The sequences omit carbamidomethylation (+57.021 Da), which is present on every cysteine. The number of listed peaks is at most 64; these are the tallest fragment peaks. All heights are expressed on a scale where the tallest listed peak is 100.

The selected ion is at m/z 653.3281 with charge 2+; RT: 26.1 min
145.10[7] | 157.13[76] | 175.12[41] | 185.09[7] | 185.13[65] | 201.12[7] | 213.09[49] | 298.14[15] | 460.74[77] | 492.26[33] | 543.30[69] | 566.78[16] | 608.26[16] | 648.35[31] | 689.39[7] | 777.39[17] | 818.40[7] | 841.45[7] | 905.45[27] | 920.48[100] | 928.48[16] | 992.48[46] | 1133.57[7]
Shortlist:
#1 ALESGAEGVGLM[Oxidation]R - confident, 99%
Formula: C53H92N16O20S | Error: +1.7 ppm | Share of listed intensity explained: 48% | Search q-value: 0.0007 | Observed mass: 1304.642 Da | Residues whose order the peaks leave open: A1-L2, G5-A6, G8-V9, G10-M12
Marked peaks: a2 at 157.13, y1 at 175.12, b2 at 185.13, y4 at 492.26, y6 at 648.35, y7 at 777.39, y9-CH4SO at 841.45, y9 at 905.45, y10-CH4SO at 928.48, y10 at 992.48

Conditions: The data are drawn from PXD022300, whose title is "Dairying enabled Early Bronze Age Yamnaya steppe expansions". The peptides result from digestion with trypsin. Recorded on Q Exactive HF.